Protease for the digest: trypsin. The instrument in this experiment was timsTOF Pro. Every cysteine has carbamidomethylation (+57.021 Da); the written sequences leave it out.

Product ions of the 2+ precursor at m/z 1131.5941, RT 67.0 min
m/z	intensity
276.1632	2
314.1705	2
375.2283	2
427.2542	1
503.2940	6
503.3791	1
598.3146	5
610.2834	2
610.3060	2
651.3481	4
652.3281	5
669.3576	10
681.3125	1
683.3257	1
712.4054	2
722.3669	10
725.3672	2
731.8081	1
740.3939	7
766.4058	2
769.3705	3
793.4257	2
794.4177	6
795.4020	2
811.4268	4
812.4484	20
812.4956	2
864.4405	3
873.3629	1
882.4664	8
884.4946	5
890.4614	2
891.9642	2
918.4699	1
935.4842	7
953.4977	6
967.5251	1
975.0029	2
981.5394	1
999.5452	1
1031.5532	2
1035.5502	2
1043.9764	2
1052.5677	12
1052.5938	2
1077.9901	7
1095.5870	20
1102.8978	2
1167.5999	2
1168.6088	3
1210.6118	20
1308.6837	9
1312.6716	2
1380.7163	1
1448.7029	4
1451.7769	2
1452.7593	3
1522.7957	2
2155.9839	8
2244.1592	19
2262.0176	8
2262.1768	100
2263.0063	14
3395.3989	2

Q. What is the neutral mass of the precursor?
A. Neutral mass: 2261.174 Da; formula: (m/z − 1.00728) × 2.

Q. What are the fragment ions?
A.
y2	276.1632
y3	375.2283
y4	503.2940
y8	884.4946
y10	1095.5870
y11	1210.6118
y13	1380.7163
y14	1451.7769
y15	1522.7957
y19²⁺	918.4699
y20²⁺	975.0029
y21²⁺	1031.5532
b3	314.1705
b4	427.2542
b6	598.3146
b7	669.3576
b8	740.3939
b9	811.4268
b10	882.4664
b11	953.4977
b12	1052.5677
b13	1167.5999
b7-H2O	651.3481
b7-NH3	652.3281
b9-H2O	793.4257
b11-H2O	935.4842
b12-NH3	1035.5502
prec	2262.1768

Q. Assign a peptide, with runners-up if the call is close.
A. EALLGNAAAAAVDPNAPNVQVTR 0.99

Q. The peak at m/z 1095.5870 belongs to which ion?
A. The peak at m/z 1095.5870 comes from y10, that is, the last 10 residues (PNAPNVQVTR), charge 1+.

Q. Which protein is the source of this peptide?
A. Rho GDP-dissociation inhibitor 1 (GDIR, B5X0W2, Salmo salar), residues 53 to 75.